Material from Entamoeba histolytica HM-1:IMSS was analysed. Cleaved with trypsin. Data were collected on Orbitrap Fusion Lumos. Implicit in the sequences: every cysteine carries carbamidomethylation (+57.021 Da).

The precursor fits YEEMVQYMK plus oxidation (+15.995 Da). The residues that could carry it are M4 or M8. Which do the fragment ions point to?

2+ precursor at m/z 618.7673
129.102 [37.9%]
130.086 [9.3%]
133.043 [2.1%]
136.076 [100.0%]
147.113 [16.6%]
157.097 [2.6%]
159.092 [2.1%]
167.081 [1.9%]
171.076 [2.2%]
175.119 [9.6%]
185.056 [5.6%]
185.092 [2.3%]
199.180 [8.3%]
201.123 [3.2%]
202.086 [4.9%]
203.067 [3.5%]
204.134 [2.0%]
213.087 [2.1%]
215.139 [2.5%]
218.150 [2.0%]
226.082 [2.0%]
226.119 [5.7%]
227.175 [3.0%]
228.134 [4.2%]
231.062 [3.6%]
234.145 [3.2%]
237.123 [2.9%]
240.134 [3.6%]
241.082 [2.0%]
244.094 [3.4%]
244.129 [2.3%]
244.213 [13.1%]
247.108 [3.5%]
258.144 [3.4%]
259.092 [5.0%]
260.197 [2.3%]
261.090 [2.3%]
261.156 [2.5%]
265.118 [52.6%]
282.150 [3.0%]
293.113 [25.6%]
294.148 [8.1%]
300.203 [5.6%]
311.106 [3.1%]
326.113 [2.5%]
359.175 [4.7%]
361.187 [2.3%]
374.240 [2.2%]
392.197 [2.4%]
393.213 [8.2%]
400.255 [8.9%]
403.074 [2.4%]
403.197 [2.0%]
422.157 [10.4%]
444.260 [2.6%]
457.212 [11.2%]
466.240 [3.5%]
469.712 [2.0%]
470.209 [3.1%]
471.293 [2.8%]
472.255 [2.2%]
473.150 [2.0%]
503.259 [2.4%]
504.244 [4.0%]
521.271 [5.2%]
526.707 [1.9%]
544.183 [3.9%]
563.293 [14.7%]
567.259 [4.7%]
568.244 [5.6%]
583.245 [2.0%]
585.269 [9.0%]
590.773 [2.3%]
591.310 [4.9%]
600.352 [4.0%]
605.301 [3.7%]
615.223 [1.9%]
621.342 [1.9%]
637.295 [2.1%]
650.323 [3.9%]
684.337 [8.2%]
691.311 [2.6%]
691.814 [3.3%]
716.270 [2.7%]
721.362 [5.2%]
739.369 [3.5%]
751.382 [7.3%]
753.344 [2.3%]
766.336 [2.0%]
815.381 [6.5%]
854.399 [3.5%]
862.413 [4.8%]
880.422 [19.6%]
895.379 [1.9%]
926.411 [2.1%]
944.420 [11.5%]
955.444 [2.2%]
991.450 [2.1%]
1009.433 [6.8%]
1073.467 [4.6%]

The observation of y3+ at 457.212, y4+ at 585.269 and y5+ at 684.337 is consistent with M8 and inconsistent with M4. Site assignment: M8 (YEEMVQYM[Oxidation]K).

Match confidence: 99%
Peak labels: 129.102 [y1-H2O+], 130.086 [y1-NH3+], 136.076 [Y immonium], 147.113 [y1+], 228.134 [int VQ], 241.082 [int EE-H2O], 259.092 [int EE], 261.090 [int EM], 265.118 [a2+], 293.113 [b2+], 294.148 [y2+], 311.106 [int YM[Oxidation]], 359.175 [int MVQ], 393.213 [y3-CH4SO+], 422.157 [b3+], 457.212 [y3+], 521.271 [y4-CH4SO+], 567.259 [y4-H2O+], 568.244 [y4-NH3+], 585.269 [y4+], 684.337 [y5+], 751.382 [y6-CH4SO+], 815.381 [y6+], 880.422 [y7-CH4SO+], 926.411 [y7-H2O+], 944.420 [y7+], 1073.467 [y8+]